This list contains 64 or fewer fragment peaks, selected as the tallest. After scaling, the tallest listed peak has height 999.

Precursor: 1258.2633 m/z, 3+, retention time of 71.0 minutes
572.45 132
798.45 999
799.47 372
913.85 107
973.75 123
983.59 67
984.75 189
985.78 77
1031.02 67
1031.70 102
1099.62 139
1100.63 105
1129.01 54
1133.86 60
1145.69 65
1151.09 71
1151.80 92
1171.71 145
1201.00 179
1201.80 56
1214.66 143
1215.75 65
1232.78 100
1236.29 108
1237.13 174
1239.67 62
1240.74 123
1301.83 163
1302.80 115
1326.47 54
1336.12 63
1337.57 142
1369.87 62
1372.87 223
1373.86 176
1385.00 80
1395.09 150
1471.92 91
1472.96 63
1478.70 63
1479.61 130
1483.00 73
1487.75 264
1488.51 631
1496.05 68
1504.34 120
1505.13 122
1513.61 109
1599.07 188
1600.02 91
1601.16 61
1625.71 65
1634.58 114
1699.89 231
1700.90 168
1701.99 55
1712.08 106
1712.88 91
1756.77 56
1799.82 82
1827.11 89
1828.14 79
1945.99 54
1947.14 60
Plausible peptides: {"LFLMAGDQKVEHLN[+0.9840]DDFVGGNVASDDADPEHLFR": 0.60, "LFLMAGDQKVEHLNDDFVGGN[+0.9840]VASDDADPEHLFR": 0.20, "LFLMAGDQ[+0.9840]KVEHLNDDFVGGNVASDDADPEHLFR": 0.10}
Labelled peaks (top candidate):
572.45  y4+
798.45  y6+
799.47  y6+ iso1
973.75  y18++
984.75  y8+
985.78  y8+ iso1
1031.02  y19++
1099.62  y9+
1100.63  y9+ iso1
1151.80  b21++
1171.71  y32+++
1214.66  y10+
1232.78  b11+
1301.83  y11+
1302.80  y11+ iso1
1337.57  b25++
1369.87  b12+
1372.87  y12+
1373.86  y12+ iso1
1395.09  b26++
1471.92  y13+
1472.96  y13+ iso1
1483.00  b13+
1488.51  b28++
1504.34  y27-H2O++
1513.61  y27++
1699.89  y16+
1700.90  y16+ iso1
1756.77  y32++
1799.82  b33++
1945.99  y18+
1947.14  y18+ iso1

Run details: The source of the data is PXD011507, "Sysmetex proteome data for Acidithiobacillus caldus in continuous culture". This sample is of Acidithiobacillus caldus origin. Sample conditions: strain: DSM 8584; genome: GCF_000175575.2; setting: axenic continuous culture, 38 °C; medium: Mackintosh basal salt medium with 5 mM potassium tetrathionate, pH 2.0. The enzyme used for digestion was trypsin. Spectra were acquired by CID fragmentation; the instrument was LTQ Orbitrap Elite. Fragment masses are of low resolution, good to about 0.5 m/z.